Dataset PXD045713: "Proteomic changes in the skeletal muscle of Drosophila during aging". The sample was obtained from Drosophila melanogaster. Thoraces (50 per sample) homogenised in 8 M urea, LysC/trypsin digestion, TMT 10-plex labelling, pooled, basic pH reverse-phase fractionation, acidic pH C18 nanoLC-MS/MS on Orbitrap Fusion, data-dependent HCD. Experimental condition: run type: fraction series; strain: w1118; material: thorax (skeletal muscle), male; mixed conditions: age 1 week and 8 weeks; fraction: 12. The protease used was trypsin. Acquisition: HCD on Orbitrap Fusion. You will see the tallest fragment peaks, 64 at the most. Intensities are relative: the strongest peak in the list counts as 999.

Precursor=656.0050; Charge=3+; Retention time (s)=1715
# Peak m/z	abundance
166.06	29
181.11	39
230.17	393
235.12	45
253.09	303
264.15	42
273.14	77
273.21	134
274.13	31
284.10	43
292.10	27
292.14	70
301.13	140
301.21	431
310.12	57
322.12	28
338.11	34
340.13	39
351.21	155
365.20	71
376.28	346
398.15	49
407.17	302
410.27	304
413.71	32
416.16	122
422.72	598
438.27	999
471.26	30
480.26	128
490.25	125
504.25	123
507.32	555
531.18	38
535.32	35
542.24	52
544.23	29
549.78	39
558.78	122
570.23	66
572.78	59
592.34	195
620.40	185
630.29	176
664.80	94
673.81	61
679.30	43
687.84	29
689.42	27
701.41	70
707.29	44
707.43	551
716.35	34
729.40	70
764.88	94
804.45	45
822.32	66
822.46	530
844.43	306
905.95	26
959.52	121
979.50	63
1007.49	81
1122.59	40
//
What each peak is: y1 376.28; y2 507.32; y3 620.40; y4 707.43; y5 822.46; y6 959.52; y6++ 480.26; y7 1122.59; y9++ 687.84; y10++ 716.35; y11++ 764.88; b1 301.21; b2 438.27; b3 535.32; b4 592.34; b5 729.40; b5++ 365.20; b6 844.43; b6++ 422.72; b7 1007.49; b7++ 504.25; b8++ 572.78; b9++ 630.29; b10++ 673.81; y4-H2O 689.42; y5-H2O 804.45; y6-H2O++ 471.26; b6-H2O++ 413.71; b10-H2O++ 664.80; a1 273.21; a2 410.27; a5 701.41; a7 979.50; int HP 235.12; int HD 253.09; int YH-CO 273.14; int HPG 292.14; int YH 301.13; int GHD 310.12; int HDS-H2O 322.12; int HDS 340.13; int PGHD 407.17; int HDY 416.16; int DYHD 531.18; int PGHDY 570.23; int PGHDYH 707.29; whole tag 230.17
Best candidate: (tmt)-AHPGHDYHDSIMK(tmt)
Assignment confidence: very strong, 99%
Modifications: a TMT 6/10/11-plex tag on the N-terminus and a TMT 6/10/11-plex tag on K13; Calculated monoisotopic mass: 1964.9933 Da; Observed mass: 1964.993 Da